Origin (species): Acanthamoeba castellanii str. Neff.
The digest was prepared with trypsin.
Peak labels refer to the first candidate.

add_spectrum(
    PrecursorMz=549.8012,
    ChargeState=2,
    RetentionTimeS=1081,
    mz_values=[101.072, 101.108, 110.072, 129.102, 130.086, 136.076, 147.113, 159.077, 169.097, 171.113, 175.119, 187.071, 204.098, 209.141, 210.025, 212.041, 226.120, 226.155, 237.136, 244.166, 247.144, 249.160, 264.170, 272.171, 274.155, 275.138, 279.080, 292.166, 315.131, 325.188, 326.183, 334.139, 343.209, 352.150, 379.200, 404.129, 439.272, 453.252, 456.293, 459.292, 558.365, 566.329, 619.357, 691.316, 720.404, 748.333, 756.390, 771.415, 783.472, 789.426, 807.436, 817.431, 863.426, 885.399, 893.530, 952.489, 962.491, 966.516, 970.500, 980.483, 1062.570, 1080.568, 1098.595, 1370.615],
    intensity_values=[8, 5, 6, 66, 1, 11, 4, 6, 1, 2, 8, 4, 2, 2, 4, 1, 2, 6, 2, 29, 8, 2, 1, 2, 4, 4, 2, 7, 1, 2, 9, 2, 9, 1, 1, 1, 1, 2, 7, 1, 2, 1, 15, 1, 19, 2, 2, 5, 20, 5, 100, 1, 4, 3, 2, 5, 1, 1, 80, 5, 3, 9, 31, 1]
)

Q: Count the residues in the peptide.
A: Length: 9 residues.

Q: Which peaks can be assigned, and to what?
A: 175.119 = y1 +R, 343.209 = y3 +PA, 456.293 = y4 +L, 619.357 = y5 +Y, 720.404 = y6 +T, 807.436 = y7 +S, 970.500 = y8 +Y, 292.166 = b2 +KY, 379.200 = b3 +S, 756.390 = b6 +TYL, 326.183 = y3-NH3, 789.426 = y7-H2O, 952.489 = y8-H2O, 274.155 = b2-H2O, 275.138 = b2-NH3, 101.108 = a1, 264.170 = a2, 1098.595 = precursor, 169.097 = int(PA), 334.139 = int(YST-H2O), 352.150 = int(YST), 136.076 = Imm-Y

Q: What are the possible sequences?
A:
* KYSTYLPAR (confidence 0.99)

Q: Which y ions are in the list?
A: y1, y3, y4, y5, y6, y7 and y8.

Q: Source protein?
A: Uncharacterized protein (ACA1_142840, L8HBI7), residues 255 to 263.

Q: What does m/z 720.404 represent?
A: m/z 720.404 = y6; the last 6 residues (TYLPAR), charge 1+.